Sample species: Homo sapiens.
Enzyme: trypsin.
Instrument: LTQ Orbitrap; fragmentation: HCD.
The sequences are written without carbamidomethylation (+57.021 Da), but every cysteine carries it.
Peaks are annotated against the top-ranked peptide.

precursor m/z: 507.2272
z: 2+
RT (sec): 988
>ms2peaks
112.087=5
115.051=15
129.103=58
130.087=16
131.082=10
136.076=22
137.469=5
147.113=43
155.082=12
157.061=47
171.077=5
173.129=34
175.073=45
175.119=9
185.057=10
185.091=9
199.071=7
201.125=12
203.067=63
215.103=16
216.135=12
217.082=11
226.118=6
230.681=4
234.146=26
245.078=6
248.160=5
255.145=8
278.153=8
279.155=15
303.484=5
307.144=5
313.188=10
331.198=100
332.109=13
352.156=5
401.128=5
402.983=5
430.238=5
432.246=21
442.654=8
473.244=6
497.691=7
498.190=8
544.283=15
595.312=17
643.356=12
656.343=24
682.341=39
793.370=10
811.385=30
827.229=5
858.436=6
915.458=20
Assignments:
147.113: y1+ +K
234.146: y2+ +S
331.198: y3+ +P
432.246: y4+ +T
595.312: y5+ +Y
682.341: y6+ +S
811.385: y7+ +E
203.067: b2+ +SD
332.109: b3+ +E
129.103: y1-H2O+
130.087: y1-NH3+
216.135: y2-H2O+
313.188: y3-H2O+
793.370: y7-H2O+
185.057: b2-H2O+
401.128: b4-H2O+
175.073: a2+
185.091: int. PS
199.071: int. ES-H2O
217.082: int. ES
245.078: int. DE
136.076: immonium Y
Top candidate: SDESYTPSK
Posterior probability: 0.99
Chemical formula: C42H64N10O19
Theoretical neutral mass: 1012.4349 Da
Explained intensity: 62%
Bond coverage: 7 of 8
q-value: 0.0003
From protein: Anaphase-promoting complex subunit 10 (ANAPC10, Q9UM13)
Protein positions: 85-93
Taxon: Homo sapiens